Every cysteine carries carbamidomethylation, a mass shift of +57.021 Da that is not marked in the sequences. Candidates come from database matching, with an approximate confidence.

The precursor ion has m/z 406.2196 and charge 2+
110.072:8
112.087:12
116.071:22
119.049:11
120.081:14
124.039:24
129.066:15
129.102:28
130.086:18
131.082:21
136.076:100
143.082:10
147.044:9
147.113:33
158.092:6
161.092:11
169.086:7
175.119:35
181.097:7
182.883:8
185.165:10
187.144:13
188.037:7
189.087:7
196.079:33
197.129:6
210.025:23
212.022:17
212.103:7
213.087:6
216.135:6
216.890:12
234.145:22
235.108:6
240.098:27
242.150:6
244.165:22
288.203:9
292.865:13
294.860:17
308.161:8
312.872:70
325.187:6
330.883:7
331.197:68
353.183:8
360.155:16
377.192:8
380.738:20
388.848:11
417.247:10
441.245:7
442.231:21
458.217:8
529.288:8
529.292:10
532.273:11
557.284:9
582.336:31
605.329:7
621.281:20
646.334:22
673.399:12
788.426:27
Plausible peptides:
1) [-17.0265]-QQIQPSK (confident)
Mods: cyclisation to pyroglutamate on the N-terminus
Elemental formula: C35H58N10O12
Calculated monoisotopic mass: 810.4236 Da
Error: +1.3 ppm
Explained intensity: 23%
Backbone bonds with an ion: 5 of 6
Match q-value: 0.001
Protein's organism: Synechococcus elongatus
Order taken from the database: Q1-Q2
Fragment matches: y1 (147.113), y2 (234.145), y3 (331.197), b2 (240.098), b3 (353.183), y1-H2O (129.102), y1-NH3 (130.086), y2-H2O (216.135), y4-H2O (441.245), y4-NH3 (442.231), a2 (212.103), a3 (325.187)

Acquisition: The origin of the sample is Synechococcus elongatus PCC 7942 = FACHB-805. Peptides were generated by digestion with trypsin. For these measurements the instrument was Q Exactive. Multiply charged fragments may be listed at their singly charged m/z, since the data were charge-deconvoluted.